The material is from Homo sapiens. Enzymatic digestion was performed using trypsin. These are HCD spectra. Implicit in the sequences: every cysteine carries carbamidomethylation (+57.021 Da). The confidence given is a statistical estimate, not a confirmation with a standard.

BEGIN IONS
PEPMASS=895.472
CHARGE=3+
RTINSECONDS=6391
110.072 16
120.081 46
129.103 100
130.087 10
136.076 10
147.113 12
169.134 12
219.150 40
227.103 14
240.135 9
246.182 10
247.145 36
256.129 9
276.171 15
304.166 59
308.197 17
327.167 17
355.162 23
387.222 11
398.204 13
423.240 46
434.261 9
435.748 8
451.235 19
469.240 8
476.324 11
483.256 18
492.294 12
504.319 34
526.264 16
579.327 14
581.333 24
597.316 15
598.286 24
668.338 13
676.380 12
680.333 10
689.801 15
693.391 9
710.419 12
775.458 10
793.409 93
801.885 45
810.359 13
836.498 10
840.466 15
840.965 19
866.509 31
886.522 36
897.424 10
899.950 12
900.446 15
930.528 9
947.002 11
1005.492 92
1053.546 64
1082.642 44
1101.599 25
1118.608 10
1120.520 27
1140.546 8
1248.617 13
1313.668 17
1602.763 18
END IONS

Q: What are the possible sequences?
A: VFGFKPPIPVPEQKDPDPDFSTVK
How sure: 99%

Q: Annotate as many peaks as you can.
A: [(147.113, "y1+"), (246.182, "y2+"), (434.261, "y4+"), (581.333, "y5+"), (793.409, "y7+"), (1005.492, "y9+"), (1120.520, "y10+"), (1248.617, "y11+"), (1602.763, "y14+"), (801.885, "y14++"), (899.950, "y16++"), (1053.546, "y19++"), (247.145, "b2+"), (304.166, "b3+"), (451.235, "b4+"), (579.327, "b5+"), (676.380, "b6+"), (387.222, "b7++"), (886.522, "b8+"), (492.294, "b9++"), (1082.642, "b10+"), (840.466, "b15++"), (129.103, "y1-H2O+"), (130.087, "y1-NH3+"), (680.333, "y12-NH3++"), (219.150, "a2+"), (276.171, "a3+"), (423.240, "a4+"), (227.103, "int. PE"), (308.197, "int. PPI"), (355.162, "int. PEQ"), (469.240, "int. QKDP"), (483.256, "int. PEQK"), (504.319, "int. PPIPV"), (598.286, "int. PEQKD"), (120.081, "imm(F)"), (840.965, "b15++ isotope"), (900.446, "y16++ isotope")]

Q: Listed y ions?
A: y1, y2, y4, y5, y7, y9, y10, y11, y14, y16 and y19.

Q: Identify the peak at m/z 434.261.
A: At m/z 434.261 the ion is y4+, which denotes the last 4 residues (STVK), charge 1+.